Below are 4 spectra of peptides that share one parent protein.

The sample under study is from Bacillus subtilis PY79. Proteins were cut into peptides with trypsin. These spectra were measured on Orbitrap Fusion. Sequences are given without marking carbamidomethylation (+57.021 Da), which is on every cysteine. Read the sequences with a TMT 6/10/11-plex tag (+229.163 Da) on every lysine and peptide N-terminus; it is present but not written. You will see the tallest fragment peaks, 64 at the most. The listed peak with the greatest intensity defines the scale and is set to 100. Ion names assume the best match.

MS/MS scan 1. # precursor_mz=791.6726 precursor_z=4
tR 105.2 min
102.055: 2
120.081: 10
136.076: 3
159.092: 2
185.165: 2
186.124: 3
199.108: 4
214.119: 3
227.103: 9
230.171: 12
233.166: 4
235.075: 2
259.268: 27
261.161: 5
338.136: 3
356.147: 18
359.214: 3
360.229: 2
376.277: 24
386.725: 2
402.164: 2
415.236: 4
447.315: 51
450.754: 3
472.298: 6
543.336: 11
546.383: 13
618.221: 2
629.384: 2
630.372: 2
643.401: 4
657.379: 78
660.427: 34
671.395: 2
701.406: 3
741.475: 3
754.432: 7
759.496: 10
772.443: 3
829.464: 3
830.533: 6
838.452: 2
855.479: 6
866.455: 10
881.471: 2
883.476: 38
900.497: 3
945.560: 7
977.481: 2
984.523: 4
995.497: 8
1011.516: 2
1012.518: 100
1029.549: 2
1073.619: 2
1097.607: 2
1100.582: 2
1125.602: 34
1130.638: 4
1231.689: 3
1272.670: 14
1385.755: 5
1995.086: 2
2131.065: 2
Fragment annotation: 376.277 = y1 +K; 447.315 = y2 +A; 546.383 = y3 +V; 660.427 = y4 +N; 759.496 = y5 +V; 830.533 = y6 +A; 945.560 = y7 +D; 1073.619 = y8 +Q; 1130.638 = y9 +G; 1231.689 = y10 +T; 359.214 = b1 +E; 472.298 = b2 +I; 543.336 = b3 +A; 657.379 = b4 +N; 754.432 = b5 +P; 883.476 = b6 +E; 1012.518 = b7 +E; 1125.602 = b8 +I; 1272.670 = b9 +F; 1385.755 = b10 +L; 643.401 = y4-NH3; 866.455 = b6-NH3; 995.497 = b7-NH3; 629.384 = a4; 855.479 = a6; 984.523 = a7; 1097.607 = a8; 186.124 = internal VN-CO; 199.108 = internal PE-CO; 214.119 = internal VN; 227.103 = internal PE; 233.166 = internal IF-CO; 235.075 = internal SM[Oxidation]; 261.161 = internal IF; 338.136 = internal PEE-H2O; 356.147 = internal PEE; 360.229 = internal FLV; 402.164 = internal TGQD; 102.055 = imm E; 120.081 = imm F; 230.171 = whole tag
Peptide call: EIANPEEIFLVVDSM[Oxidation]TGQDAVNVAK
Posterior probability: 99%

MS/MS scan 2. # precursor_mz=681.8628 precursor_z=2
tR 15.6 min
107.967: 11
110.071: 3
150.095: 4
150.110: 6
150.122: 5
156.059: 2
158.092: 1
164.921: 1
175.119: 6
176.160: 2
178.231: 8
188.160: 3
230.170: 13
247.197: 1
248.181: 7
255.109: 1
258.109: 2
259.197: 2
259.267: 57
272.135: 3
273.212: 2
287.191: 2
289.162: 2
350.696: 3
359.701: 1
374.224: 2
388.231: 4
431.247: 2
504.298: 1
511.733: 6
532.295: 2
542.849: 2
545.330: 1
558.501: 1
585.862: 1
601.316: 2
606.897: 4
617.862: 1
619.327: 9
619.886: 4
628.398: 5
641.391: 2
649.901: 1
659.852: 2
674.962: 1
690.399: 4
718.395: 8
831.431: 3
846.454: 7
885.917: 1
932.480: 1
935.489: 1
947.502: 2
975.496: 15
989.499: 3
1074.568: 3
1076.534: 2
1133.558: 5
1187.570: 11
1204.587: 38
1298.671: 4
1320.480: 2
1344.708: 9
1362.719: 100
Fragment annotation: 175.119 = y1 +R; 289.162 = y2 +N; 388.231 = y3 +V; 831.431 = y7; 932.480 = y8 +T; 989.499 = y9 +G; 1076.534 = y10 +S; 287.191 = b1 +G; 374.224 = b2 +S; 431.247 = b3 +G; 532.295 = b4 +T; 619.327 = b5 +S; 718.395 = b6 +V; 846.454 = b7 +Q; 975.496 = b8 +E; 1074.568 = b9 +V; 158.092 = y1-NH3; 272.135 = y2-NH3; 601.316 = b5-H2O; 259.197 = a1; 504.298 = a4; 690.399 = a6; 947.502 = a8; 1362.719 = prec; 230.170 = whole tag
Peptide call: GSGTSVQEVNR
Posterior probability: 99%

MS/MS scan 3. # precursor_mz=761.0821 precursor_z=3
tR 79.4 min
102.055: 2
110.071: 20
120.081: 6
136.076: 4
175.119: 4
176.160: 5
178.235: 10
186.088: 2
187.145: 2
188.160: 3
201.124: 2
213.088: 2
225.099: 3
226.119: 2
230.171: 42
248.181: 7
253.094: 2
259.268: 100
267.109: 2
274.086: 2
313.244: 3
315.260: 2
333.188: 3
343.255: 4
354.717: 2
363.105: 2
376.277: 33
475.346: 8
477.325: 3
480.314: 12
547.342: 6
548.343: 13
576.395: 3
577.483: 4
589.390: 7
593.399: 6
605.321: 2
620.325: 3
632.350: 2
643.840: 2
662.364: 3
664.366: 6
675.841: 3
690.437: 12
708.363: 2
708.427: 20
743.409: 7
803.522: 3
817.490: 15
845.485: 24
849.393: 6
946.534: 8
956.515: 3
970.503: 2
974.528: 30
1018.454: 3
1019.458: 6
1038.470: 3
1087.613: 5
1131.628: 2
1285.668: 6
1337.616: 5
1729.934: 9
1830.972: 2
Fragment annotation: 376.277 = y1 +K; 475.346 = y2 +V; 589.390 = y3 +N; 690.437 = y4 +T; 803.522 = y5 +L; 343.255 = b1 +L; 480.314 = b2 +H; 593.399 = b3 +I; 708.427 = b4 +D; 354.717 = b4++; 845.485 = b5 +H; 974.528 = b6 +E; 1087.613 = b7 +L; 956.515 = b6-H2O; 315.260 = a1; 817.490 = a5; 946.534 = a6; 102.055 = imm E; 110.071 = imm H; 230.171 = whole tag
Peptide call: LHIDHELM[Oxidation]DELTNVK
Posterior probability: 99%

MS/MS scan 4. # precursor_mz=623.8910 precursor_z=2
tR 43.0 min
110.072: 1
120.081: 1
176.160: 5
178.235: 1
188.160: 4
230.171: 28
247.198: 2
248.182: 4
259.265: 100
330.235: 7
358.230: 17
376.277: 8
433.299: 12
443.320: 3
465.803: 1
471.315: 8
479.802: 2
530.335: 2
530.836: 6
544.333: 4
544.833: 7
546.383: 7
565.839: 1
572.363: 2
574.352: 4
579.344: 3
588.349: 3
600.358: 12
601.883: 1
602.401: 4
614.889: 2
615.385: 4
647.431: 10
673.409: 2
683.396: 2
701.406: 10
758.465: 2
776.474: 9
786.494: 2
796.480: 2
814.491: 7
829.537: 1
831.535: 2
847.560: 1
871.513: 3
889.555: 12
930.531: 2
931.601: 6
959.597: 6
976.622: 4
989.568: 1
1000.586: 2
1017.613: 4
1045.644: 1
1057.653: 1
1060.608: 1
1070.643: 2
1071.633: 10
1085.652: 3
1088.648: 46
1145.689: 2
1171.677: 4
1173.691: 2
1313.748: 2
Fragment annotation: 376.277 = y1 +K; 433.299 = y2 +G; 546.383 = y3 +L; 647.431 = y4 +T; 776.474 = y5 +E; 889.555 = y6 +L; 358.230 = b1 +Q; 471.315 = b2 +L; 600.358 = b3 +E; 701.406 = b4 +T; 814.491 = b5 +L; 871.513 = b6 +G; 758.465 = y5-H2O; 683.396 = b4-H2O; 796.480 = b5-H2O; 330.235 = a1; 443.320 = a2; 572.363 = a3; 673.409 = a4; 786.494 = a5; 614.889 = prec-H2O++; 615.385 = prec-NH3++; 230.171 = whole tag
Peptide call: QLETLGK
Posterior probability: 99%

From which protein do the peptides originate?
Signal recognition particle protein (ffh, P37105).

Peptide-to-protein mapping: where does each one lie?
QLETLGK (148-154), LHIDHELMDELTNVK (196-210), EIANPEEIFLVVDSMTGQDAVNVAK (211-235), GSGTSVQEVNR (405-415).

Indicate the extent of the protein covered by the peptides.
58/446 residues (13%).